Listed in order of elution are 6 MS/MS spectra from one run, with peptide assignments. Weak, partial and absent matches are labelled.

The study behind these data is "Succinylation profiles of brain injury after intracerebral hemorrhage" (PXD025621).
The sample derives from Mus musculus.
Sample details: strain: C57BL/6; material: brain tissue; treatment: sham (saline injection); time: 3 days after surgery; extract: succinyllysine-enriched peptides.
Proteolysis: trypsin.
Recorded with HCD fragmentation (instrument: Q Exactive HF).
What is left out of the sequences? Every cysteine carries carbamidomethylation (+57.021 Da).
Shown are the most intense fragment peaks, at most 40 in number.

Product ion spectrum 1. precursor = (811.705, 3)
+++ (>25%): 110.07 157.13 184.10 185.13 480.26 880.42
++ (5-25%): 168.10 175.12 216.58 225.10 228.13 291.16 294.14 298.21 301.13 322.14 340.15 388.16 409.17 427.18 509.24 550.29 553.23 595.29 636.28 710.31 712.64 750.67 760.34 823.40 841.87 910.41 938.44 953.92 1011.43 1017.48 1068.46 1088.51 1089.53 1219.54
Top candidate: ALLNN[+0.9840]SHYYHMAHGK[+100.0160]DFASR (very likely, 85%); else ALLN[+0.9840]NSHYYHMAHGK[+100.0160]DFASR (long shot, 5%)
Mods: deamidation on N5 and succinylation on K15
Molecular formula: C107H153N31O33S
Bonds covered: 15 of 19
Taxon: Mus musculus
Precursor neutral mass: 2432.093 Da
Order not fixed by the main ion series: A1-L2, Y9-H10, F17-S19
Ion assignments under the best match: {"H immonium": 110.07, "a2": 157.13, "y1": 175.12, "b2": 185.13, "internal SH": 225.10, "internal LN": 228.13, "b3": 298.21, "internal HY": 301.13, "internal SHY": 388.16, "y4": 480.26, "y8^2+": 509.24, "y5": 595.29, "y17^3+": 712.64, "y12^2+": 760.34, "y6": 823.40, "y13^2+": 841.87, "y7": 880.42, "y14^2+": 910.41, "y15^2+": 953.92, "y16^2+": 1011.43, "y8": 1017.48, "y17^2+": 1068.46, "y9": 1088.51, "y10": 1219.54}

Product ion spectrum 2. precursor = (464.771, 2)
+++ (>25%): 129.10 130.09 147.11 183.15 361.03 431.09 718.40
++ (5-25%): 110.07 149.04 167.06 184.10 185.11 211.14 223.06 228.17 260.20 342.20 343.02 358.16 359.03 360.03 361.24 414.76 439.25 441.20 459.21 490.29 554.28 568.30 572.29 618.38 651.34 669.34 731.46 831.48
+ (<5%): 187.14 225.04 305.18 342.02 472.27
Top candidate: PLK[+100.0160]ETIK (very likely, 90%)
Mods: succinylation on K3
Molecular formula: C42H73N9O14
Bonds covered: 6 of 6
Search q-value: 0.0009
Taxon: Mus musculus
Precursor neutral mass: 927.527 Da
Order not fixed by the main ion series: none
Ion assignments: {"y1-18": 129.10, "y1-17": 130.09, "y1": 147.11, "a2": 183.15, "b2": 211.14, "y2": 260.20, "internal LK[+100.0160]": 342.20, "internal K[+100.0160]E": 358.16, "y3": 361.24, "b3": 439.25, "internal K[+100.0160]ET-18": 441.20, "internal K[+100.0160]ET": 459.21, "y4-18": 472.27, "y4": 490.29, "b4": 568.30, "internal LK[+100.0160]ET": 572.29, "b5-18": 651.34, "b5": 669.34, "y5": 718.40, "y6": 831.48}

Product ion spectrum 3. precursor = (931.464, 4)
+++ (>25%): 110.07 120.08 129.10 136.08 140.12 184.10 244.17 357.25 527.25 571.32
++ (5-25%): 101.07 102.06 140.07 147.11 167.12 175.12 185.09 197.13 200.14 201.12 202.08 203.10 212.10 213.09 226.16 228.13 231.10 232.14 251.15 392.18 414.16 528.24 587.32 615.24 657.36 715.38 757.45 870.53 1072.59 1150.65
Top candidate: ETSNLYK[+100.0160]IQFHNVKPECLDAYN[+0.9840]SLTEAVLPK (long shot, 30%); else ETSNLYK[+100.0160]IQFHNVKPECLDAYNSLTEAVLPK with an M+1 precursor (long shot, 5%)
Precursor neutral mass: 3721.827 Da
Ion assignments under the best match: {"Q immonium": 101.07, "a1": 102.06, "H immonium": 110.07, "F immonium": 120.08, "y1-18": 129.10, "Y immonium": 136.08, "y1": 147.11, "internal NL-28": 200.14, "internal SL": 201.12, "internal SN": 202.08, "a2": 203.10, "b2-18": 213.09, "y2-18": 226.16, "internal NL": 228.13, "b2": 231.10, "y2": 244.17, "y3": 357.25, "internal YK[+100.0160]": 392.18, "b4-18": 414.16, "b5-18": 527.25, "y7": 757.45, "y8": 870.53, "y10": 1072.59}

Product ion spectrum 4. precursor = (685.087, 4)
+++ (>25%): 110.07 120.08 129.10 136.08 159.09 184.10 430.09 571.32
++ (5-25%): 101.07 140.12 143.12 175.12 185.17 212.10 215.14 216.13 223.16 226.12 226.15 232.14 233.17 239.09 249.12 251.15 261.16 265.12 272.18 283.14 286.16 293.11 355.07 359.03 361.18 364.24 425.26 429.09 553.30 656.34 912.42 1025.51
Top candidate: GIWHNDNK[+100.0160]TFLVWINEEDHLR with an M+1 precursor (toss-up, 40%)
Precursor neutral mass: 2736.319 Da (M+1 peak)
Ion assignments: {"H immonium": 110.07, "F immonium": 120.08, "a2": 143.12, "W immonium": 159.09, "y1": 175.12, "y3": 425.26, "y7": 912.42, "y8": 1025.51}

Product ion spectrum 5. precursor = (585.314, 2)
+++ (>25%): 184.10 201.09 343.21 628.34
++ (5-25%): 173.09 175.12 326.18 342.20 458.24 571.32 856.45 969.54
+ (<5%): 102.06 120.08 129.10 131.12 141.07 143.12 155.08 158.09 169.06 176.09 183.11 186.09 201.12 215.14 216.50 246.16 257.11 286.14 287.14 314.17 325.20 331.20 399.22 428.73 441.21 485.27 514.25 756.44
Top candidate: AELK[+100.0160]GLDPAR (very likely, 90%)
Mods: succinylation on K4
Molecular formula: C50H84N14O18
Bonds covered: 8 of 9
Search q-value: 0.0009
Taxon: Mus musculus
Precursor neutral mass: 1168.613 Da
Order not fixed by the main ion series: A1-E2
Ion assignments: {"E immonium": 102.06, "y1-17": 158.09, "a2": 173.09, "y1": 175.12, "b2": 201.09, "y2": 246.16, "internal K[+100.0160]G": 286.14, "b3": 314.17, "y3-17": 326.18, "internal LK[+100.0160]": 342.20, "y3": 343.21, "internal LK[+100.0160]G": 399.22, "y7^2+": 428.73, "y4-17": 441.21, "y4": 458.24, "y8^2+": 485.27, "internal K[+100.0160]GLD": 514.25, "y5": 571.32, "y6": 628.34, "y7": 856.45, "y8": 969.54}

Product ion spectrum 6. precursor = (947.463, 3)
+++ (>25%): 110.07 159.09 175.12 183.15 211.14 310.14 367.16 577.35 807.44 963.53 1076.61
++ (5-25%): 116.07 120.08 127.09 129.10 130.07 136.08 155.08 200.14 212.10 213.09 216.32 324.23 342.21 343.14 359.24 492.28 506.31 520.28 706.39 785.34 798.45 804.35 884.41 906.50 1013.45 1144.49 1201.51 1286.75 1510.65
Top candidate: SSWWTHVEMGPPDPILGVTEAFK[+100.0160]R (toss-up, 40%)
Precursor neutral mass: 2839.367 Da
Ion assignments: {"H immonium": 110.07, "F immonium": 120.08, "W immonium": 159.09, "y1": 175.12, "internal PPD": 310.14, "internal PIL": 324.23, "b3-18": 343.14, "internal GPPD": 367.16, "internal PPDPI": 520.28, "b6": 785.34, "b14^2+": 804.35, "b7": 884.41, "b8": 1013.45, "b9": 1144.49, "b10": 1201.51, "b13": 1510.65}